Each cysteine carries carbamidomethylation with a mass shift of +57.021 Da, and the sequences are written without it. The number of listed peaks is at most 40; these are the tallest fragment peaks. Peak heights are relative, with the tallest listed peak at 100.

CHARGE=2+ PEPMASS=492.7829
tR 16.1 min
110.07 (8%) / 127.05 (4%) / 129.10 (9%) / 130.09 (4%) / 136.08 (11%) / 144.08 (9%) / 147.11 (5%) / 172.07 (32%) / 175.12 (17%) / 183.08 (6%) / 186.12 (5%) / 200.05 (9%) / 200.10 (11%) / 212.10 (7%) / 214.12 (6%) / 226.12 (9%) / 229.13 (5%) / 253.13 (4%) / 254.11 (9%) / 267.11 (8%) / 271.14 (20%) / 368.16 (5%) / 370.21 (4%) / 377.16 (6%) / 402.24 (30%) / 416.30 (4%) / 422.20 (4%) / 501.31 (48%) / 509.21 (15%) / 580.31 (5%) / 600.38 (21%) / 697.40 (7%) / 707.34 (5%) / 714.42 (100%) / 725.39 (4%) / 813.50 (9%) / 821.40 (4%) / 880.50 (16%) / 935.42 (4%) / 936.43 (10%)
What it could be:
- NGVNVVGVAR (confidence 99%)
Modified residues: none | Intensity explained: 66% | Backbone bonds with an ion: 6 of 9 | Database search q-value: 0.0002 | Protein's organism: Apis mellifera
Peak assignments: 175.12 [y(1)+] | 402.24 [y(4)+] | 501.31 [y(5)+] | 600.38 [y(6)+] | 714.42 [y(7)+] | 813.50 [y(8)+] | 172.07 [b(2)+] | 271.14 [b(3)+] | 229.13 [y(2)-NH3+] | 697.40 [y(7)-NH3+] | 253.13 [b(3)-H2O+] | 254.11 [b(3)-NH3+] | 368.16 [b(4)-NH3+] | 144.08 [a(2)+] | 186.12 [internal VN-CO] | 214.12 [internal VN] | 370.21 [internal GVNV]

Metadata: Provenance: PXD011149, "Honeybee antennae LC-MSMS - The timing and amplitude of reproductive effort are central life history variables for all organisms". organism=Apis mellifera. Digestion of the proteins employed trypsin. Acquisition was done on Q Exactive.